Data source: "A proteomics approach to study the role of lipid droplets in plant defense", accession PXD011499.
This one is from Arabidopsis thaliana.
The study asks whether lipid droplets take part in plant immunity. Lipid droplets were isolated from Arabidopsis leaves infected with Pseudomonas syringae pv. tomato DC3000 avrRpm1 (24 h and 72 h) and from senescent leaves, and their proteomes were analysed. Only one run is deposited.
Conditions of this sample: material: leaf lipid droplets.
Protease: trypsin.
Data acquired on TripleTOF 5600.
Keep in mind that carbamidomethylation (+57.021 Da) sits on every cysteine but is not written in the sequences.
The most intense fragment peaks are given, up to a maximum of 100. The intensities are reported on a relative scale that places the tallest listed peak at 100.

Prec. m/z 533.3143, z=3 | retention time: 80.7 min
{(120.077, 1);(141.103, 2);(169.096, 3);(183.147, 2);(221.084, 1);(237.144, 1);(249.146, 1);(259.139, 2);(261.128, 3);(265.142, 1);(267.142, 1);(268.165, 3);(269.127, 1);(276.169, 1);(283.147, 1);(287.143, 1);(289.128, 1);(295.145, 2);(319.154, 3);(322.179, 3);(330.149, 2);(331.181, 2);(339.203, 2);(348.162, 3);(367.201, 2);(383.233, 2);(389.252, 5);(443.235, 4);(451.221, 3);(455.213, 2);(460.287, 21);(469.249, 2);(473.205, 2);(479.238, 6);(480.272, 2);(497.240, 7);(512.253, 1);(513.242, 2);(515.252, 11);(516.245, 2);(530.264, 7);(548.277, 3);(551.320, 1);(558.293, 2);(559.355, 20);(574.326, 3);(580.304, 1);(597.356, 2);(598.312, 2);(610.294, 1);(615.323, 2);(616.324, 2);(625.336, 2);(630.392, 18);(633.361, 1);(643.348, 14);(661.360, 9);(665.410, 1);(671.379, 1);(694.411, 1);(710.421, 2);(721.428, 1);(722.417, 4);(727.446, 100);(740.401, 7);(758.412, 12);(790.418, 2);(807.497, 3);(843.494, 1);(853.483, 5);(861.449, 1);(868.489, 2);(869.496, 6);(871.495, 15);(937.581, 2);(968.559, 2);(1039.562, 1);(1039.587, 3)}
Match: LSLM[+15.9949]LSPIPAVALTR [98%]
Molecular formula: C72H128N18O20S
Calculated mass: 1596.9273 Da
Matched intensity: 71%
Bond coverage: 9 of 14
Neutral mass: 1596.921 Da
Annotated peaks: 141.10 PA-CO internal, 169.10 PA internal, 259.14 y2-NH3, 261.13 LM[+15.9949] internal, 268.17 PAV internal, 276.17 y2, 330.15 SLM[+15.9949]-H2O internal, 339.20 PAVA internal, 348.16 SLM[+15.9949] internal, 389.25 y3, 443.24 b4-H2O, 460.29 y4, 559.36 y5, 574.33 b5, 630.39 y6, 633.36 a6, 643.35 b6-H2O, 661.36 b6, 694.41 b7-CH4SO, 710.42 y7-NH3, 727.45 y7, 740.40 b7-H2O, 758.41 b7, 807.50 b8-CH4SO, 853.48 b8-H2O, 871.50 b8, 937.58 y9, 968.56 b9, 1039.59 b10